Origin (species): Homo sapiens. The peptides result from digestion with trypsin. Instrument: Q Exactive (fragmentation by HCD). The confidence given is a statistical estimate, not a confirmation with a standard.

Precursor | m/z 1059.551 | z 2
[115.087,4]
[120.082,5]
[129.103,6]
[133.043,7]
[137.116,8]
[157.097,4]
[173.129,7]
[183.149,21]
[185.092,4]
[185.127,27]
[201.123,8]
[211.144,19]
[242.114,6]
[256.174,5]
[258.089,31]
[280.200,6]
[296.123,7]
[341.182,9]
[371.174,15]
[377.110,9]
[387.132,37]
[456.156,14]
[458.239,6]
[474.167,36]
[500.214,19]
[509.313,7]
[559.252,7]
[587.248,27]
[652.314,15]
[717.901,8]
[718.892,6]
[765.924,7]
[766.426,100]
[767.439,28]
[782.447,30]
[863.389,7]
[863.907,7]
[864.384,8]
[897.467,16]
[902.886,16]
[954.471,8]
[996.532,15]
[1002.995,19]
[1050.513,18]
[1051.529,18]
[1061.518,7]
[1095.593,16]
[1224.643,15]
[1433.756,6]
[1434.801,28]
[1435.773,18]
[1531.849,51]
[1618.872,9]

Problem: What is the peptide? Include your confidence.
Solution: IPC(cam)ESPPLEVVDTTASTK(+8)R(+10) (confidence 99%)

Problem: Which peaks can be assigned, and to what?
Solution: [(766.43, "y14(2+)"), (1531.85, "y14"), (387.13, "internal-PC(cam)E"), (474.17, "internal-PC(cam)ES"), (258.09, "internal-PC(cam)"), (782.45, "y7"), (1434.80, "y13"), (185.13, "y1"), (587.25, "b5"), (183.15, "a2"), (211.14, "b2"), (1003.00, "y18(2+)"), (500.21, "b4"), (1095.59, "y10"), (897.47, "y8"), (371.17, "b3"), (1224.64, "y11"), (996.53, "y9"), (1618.87, "y15"), (377.11, "internal-C(cam)ES"), (954.47, "y17(2+)"), (717.90, "y13(2+)"), (559.25, "a5"), (133.04, "imm C(cam)"), (509.31, "y4"), (157.10, "internal-SP-CO"), (185.09, "internal-SP")]

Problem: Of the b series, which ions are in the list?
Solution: b2, b3, b4 and b5.

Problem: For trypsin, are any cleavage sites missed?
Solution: Missed sites: 0.